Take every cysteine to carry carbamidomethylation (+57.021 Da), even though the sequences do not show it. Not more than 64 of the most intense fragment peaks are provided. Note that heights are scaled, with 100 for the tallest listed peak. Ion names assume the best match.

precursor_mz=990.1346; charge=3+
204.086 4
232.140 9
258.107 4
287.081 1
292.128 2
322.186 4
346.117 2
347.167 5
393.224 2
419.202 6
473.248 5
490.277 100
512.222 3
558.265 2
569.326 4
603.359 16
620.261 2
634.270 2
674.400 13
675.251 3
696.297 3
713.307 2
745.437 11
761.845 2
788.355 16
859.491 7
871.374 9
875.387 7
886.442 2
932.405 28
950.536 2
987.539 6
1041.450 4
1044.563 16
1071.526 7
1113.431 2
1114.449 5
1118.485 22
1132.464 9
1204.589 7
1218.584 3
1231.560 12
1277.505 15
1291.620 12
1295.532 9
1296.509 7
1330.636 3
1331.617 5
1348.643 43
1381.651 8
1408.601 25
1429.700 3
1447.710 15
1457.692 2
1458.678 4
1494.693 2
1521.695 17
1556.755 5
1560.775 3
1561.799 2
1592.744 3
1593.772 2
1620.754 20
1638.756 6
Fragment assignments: 322.19 is y2, 346.12 is internal CGQ, 393.22 is y3, 419.20 is b3, 473.25 is y4-17, 490.28 is y4, 603.36 is y5, 674.40 is y6, 696.30 is b11-17^2, 713.31 is b5, 745.44 is y7, 859.49 is y8, 871.37 is b7, 987.54 is y9, 1044.56 is y10, 1114.45 is b9-18, 1132.46 is b9, 1204.59 is y11, 1231.56 is b22-17^2, 1277.51 is b10-18, 1291.62 is y12, 1295.53 is b10, 1330.64 is y13-18, 1331.62 is y13-17, 1348.64 is y13, 1408.60 is b11, 1429.70 is y14-18, 1447.71 is y14, 1457.69 is b12-64, 1521.70 is b12, 1556.76 is b13-64, 1560.78 is y15, 1620.75 is b13
Putative peptide: RFDFM[+15.9949]GTCTYLLVGSCGQNAALPAFR 99%
PTMs: oxidation on M5
Elemental formula: C130H198N36O38S3
Theoretical neutral mass: 2967.3830 Da
Precursor error: -0.3 ppm
Protein's organism: Homo sapiens
Stretches of unproven order: R1-D3, F4-M5, G6-T7, C8-T9, F25-R26

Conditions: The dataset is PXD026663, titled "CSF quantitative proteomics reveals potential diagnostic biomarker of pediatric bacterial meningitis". The sample was taken from Homo sapiens. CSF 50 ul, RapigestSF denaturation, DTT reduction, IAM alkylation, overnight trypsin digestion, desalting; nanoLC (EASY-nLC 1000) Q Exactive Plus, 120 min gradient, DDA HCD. The sample: material: cerebrospinal fluid. enzyme=trypsin. Charge deconvolution was applied to those fragments whose charge was readable.